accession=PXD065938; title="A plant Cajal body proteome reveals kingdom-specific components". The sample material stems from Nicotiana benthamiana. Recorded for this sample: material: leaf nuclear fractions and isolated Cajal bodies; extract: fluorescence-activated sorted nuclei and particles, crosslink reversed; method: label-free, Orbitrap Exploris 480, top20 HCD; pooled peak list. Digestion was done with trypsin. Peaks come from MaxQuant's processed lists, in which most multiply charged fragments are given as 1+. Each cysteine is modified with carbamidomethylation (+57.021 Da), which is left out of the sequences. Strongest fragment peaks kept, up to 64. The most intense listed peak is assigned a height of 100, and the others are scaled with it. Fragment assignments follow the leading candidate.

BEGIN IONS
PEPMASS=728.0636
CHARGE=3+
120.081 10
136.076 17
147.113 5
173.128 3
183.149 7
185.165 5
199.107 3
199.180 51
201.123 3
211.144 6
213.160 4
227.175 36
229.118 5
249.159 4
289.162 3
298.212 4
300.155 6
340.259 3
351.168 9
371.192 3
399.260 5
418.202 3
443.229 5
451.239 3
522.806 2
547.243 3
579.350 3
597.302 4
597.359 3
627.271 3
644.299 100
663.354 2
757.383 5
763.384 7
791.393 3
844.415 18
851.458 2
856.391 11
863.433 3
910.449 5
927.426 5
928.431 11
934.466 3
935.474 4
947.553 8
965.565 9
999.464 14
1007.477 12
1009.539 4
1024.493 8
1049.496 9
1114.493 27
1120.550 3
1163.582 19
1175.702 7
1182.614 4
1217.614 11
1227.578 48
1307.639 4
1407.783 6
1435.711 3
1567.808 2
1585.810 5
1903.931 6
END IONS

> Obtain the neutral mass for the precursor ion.
With 1.00728 as the proton mass, (m/z − 1.00728) × 3 = 2181.169 Da.

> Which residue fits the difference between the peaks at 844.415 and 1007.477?
Observed 163.062, residue mass 163.063, matched to tyrosine (Y).

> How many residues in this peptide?
20 residues in total.

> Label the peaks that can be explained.
289.162 = y2, 418.202 = y3, 547.243 = y4, 644.299 = y5, 757.383 = y6, 844.415 = y7, 1007.477 = y8, 1217.614 = y10, 1585.810 = y14, 227.175 = b2, 298.212 = b3, 399.260 = b4, 597.359 = b6, 965.565 = b10, 1175.702 = b12, 627.271 = y5-NH3, 1567.808 = y14-H2O, 934.466 = y17-NH3²⁺, 579.350 = b6-H2O, 947.553 = b10-H2O, 1407.783 = b14-H2O, 199.180 = a2, 173.128 = internal SI-CO, 183.149 = internal PI-CO, 199.107 = internal TP, 201.123 = internal SI, 211.144 = internal PI, 300.155 = internal TPT, 371.192 = internal ATPT, 136.076 = imm Y

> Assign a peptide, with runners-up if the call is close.
LLATPTPIGTPLYSIPEENR (99%)

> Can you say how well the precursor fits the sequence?
We calculate m/z 728.0633, so the error is +0.4 ppm.

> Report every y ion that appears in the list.
y2, y3, y4, y5, y6, y7, y8, y10 and y14.

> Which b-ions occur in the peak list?
b2, b3, b4, b6, b10 and b12.

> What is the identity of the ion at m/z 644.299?
Ion y5 is the peak at m/z 644.299: the last 5 residues (PEENR), charge 1+.